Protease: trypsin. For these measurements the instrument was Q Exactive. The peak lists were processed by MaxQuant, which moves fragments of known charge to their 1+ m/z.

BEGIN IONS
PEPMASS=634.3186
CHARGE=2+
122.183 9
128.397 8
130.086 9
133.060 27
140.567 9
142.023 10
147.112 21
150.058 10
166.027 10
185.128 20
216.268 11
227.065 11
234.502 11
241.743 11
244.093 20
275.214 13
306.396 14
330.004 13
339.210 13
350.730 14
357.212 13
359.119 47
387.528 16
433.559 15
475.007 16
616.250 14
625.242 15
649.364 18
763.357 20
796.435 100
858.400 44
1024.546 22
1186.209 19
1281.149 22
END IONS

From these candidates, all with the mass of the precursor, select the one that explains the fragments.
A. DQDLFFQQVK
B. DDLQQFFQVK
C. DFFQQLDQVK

A

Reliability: 0.99
Fragment assignments: 130.086 [y1-NH3], 147.112 [y1], 227.065 [b2-NH3], 244.093 [b2], 357.212 [y3-NH3], 359.119 [b3], 649.364 [y5], 796.435 [y6], 1024.546 [y8]